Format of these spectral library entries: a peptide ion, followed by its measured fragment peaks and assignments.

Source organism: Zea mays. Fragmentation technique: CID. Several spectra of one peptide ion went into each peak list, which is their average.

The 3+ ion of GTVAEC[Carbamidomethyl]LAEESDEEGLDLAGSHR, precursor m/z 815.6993
[857.868] 999 <y16 2+>
[914.907] 712 <y17 2+ isotope>
[1094.463] 640 <y20 2+>
[1058.945] 605 <y19 2+>
[994.433] 579 <y18 2+>
[527.263] 552 <y5>
[914.415] 379 <y17 2+>
[731.324] 360 <b7>
[763.328] 357 <y21 3+ isotope>
[822.345] 356 <y15 2+>
[817.869] 351
[458.215] 305 <b5>
[951.804] 295
[755.365] 271 <y7>
[1144.500] 267
[817.394] 261
[733.344] 246
[925.480] 244 <y9>
[600.240] 227 <b6-H2O>
[1029.496] 223
[763.001] 220 <y21 3+>
[757.828] 209 <y14 2+>
[817.331] 200
[456.222] 199 <y4>
[440.209] 190 <b5-H2O>
[802.382] 169 <b8>
[640.345] 167 <y6>
[592.284] 160 <y11 2+>
[240.130] 159 <b3-H2O>
[312.171] 157 <y2>
[951.473] 129
[876.433] 125
[986.416] 109
[408.181] 103
[1050.958] 99
Confidence in the match: 99%